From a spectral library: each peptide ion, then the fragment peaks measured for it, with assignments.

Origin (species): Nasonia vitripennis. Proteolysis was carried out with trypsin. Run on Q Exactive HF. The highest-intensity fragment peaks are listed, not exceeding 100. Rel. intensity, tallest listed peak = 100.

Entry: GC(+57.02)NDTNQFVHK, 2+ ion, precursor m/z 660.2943
101.0714	20 [Q immonium]
110.0712	29 [H immonium]
120.0807	32 [F immonium]
129.1019	100 [y(1)-H2O]
130.0859	14 [y(1)-NH3]
147.1121	57 [y(1)]
175.1182	12
190.0638	10 [a(2)]
201.0320	14
218.0591	58 [b(2)]
233.1647	71
242.1876	7
260.1958	39
261.1582	22
266.1590	32 [y(2)-H2O]
284.1709	54 [y(2)]
302.4565	17
383.2391	10 [y(3)]
401.2018	37
446.2588	14
486.2946	10
501.2654	24
514.2877	8
522.2585	7
530.3037	12 [y(4)]
531.2537	12
587.7969	12
627.8336	22
642.3772	8
651.2996	10
651.7839	9 [parent-NH3^2]
652.3263	8
716.3882	10
772.4043	12 [y(6)]
873.4548	26 [y(7)]
932.4665	27
964.4329	12
970.4736	7 [y(8)-H2O]
988.4777	28 [y(8)]
1061.5088	48
1084.5043	7 [y(9)-H2O]
1085.5020	9 [y(9)-NH3]
1102.5254	42 [y(9)]
1103.5099	10
Assignment confidence: 0.99

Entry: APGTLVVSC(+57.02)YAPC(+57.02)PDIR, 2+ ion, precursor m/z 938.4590
129.1020	14
129.1113	2 [R immonium]
130.0854	2
136.0757	5 [Y immonium]
138.0544	6
141.1020	7 [a(2)]
143.1171	2
147.1123	5
155.0817	3 [internal-PG]
169.0965	7 [b(2)]
175.1187	15 [y(1)]
184.6074	1
185.1643	2 [internal-LV-CO]
201.1222	2
204.0858	2
212.1021	2
213.1598	2 [internal-LV]
215.1388	3 [internal-TL]
226.1171	7 [b(3)]
228.1328	2
238.1184	17 [internal-PGT-H2O]
240.0995	2
242.1501	2
244.1644	2
254.1466	2
256.1273	16 [internal-PGT]
272.1646	2
273.1532	2
282.1427	2
283.1403	3
288.2019	65 [y(2)]
299.1710	5 [a(4)]
302.4666	2
309.1548	11 [b(4)-H2O]
314.2090	2 [internal-TLV]
325.1866	3
327.1637	12 [b(4)]
341.2172	9
343.2339	2
351.2013	11
353.2162	2
369.2112	24 [internal-PGTL]
371.2273	2 [internal-GTLV]
408.2237	2
412.2542	16 [a(5)]
422.2379	13 [b(5)-H2O]
440.2441	20 [b(5)]
450.2701	5
468.2804	22 [internal-PGTLV]
476.2877	2
494.2949	7
500.2793	12 [y(4)]
511.3241	17 [a(6)]
521.2301	2
521.3057	17 [b(6)-H2O]
539.3184	30 [b(6)]
567.3497	13 [internal-PGTLVV]
593.3638	2
610.3879	7 [a(7)]
620.3742	6 [b(7)-H2O]
638.3851	14 [b(7)]
639.3963	4
654.3708	2
660.3210	3
707.3995	2 [b(8)-H2O]
740.3371	3 [y(6)-NH3]
757.3633	67 [y(6)]
759.3577	3
802.4105	2
817.4024	2
828.4047	28 [y(7)]
894.4212	2 [y(16)-NH3^2]
902.9385	3 [y(16)^2]
903.4410	6 [y(16)^2 iso1]
907.4102	2
920.4521	7
921.4316	10
929.4491	6 [parent-H2O^2]
972.5276	2
991.4644	24 [y(8)]
1048.5076	8 [b(10)]
1062.4840	6
1063.5001	7
1101.5446	6 [b(11)-H2O]
1119.5453	8 [b(11)]
1151.4918	26 [y(9)]
1238.5245	100 [y(10)]
1337.5945	91 [y(11)]
1436.6617	47 [y(12)]
1549.7432	18 [y(13)]
1650.7880	3 [y(14)]
1707.8175	11 [y(15)]
Assignment confidence: 0.99